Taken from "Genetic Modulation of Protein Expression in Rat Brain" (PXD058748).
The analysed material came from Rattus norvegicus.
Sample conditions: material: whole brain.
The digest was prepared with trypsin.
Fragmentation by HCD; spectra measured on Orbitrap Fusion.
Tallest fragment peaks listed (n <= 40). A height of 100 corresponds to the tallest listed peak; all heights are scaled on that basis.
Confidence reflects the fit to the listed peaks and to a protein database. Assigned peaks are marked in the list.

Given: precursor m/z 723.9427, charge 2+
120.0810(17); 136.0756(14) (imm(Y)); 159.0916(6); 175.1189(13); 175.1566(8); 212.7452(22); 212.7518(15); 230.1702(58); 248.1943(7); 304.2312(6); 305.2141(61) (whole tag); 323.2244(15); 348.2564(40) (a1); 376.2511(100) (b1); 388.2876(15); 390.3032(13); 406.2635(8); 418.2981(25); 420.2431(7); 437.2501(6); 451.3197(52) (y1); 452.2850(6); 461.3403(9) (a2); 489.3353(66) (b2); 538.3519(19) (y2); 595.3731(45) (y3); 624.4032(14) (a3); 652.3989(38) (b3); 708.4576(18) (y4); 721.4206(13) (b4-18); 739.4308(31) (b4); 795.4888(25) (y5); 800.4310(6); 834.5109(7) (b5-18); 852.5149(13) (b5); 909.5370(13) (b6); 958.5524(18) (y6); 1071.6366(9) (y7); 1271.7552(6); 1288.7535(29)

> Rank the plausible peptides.
(tmtpro)-ALYSLGSK(tmtpro), confident, 99%

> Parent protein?
ADP-ribosylhydrolase ARH1 (Adprh, Q02589), residues 348 to 355.

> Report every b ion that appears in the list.
b1, b2, b3, b4, b5 and b6.